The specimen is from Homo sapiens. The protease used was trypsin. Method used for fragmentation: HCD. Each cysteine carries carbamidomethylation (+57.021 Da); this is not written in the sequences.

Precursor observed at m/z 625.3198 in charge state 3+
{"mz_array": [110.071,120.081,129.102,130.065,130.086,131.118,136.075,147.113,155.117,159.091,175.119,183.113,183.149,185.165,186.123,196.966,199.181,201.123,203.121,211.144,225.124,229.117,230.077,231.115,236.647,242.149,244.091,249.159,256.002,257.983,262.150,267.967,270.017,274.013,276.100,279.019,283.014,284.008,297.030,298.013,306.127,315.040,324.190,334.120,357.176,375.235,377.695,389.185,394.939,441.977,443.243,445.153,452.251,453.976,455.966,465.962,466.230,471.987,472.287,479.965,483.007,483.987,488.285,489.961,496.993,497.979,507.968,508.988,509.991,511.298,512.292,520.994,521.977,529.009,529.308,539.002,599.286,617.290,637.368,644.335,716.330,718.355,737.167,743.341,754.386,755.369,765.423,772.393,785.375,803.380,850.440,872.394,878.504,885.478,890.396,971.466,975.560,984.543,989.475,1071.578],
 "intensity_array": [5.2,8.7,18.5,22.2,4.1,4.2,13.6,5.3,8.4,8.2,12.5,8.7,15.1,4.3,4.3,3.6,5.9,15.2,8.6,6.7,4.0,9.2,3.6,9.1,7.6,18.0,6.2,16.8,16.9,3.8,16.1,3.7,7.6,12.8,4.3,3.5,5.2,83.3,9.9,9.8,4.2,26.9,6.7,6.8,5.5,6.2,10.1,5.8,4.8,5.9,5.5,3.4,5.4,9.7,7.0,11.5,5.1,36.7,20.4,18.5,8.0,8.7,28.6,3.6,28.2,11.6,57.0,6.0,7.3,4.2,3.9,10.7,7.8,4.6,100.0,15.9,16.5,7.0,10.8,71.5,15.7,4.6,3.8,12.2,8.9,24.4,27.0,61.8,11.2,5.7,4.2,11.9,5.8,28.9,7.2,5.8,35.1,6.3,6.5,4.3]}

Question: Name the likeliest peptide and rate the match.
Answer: EVLQM[+15.9949]WSVLQDGPISR
Est. probability: 99%
Could also be: -

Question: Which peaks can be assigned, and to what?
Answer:
y1 175.119
y2 262.150
y3 375.235
y4 472.287
y4(2+) 236.647
y5 529.308
y6 644.335
y7 772.393
y8 885.478
y8(2+) 443.243
y9 984.543
y10 1071.578
b2 229.117
b5 617.290
b6 803.380
b8 989.475
y5-H2O 511.298
y7-H2O 754.386
y7-NH3 755.369
y7-H2O(2+) 377.695
b3-H2O 324.190
b4-H2O 452.251
b5-H2O 599.286
b7-H2O 872.394
b8-H2O 971.466
a2 201.123
internal-LQD 357.176
internal-LQM[+15.9949] 389.185
immonium W 159.091

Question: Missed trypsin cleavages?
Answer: Zero missed sites.

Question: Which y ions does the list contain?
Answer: y1, y2, y3, y4, y5, y6, y7, y8, y9 and y10.

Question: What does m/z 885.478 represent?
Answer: Peak m/z 885.478 -> y8: the last 8 residues (LQDGPISR), charge 1+.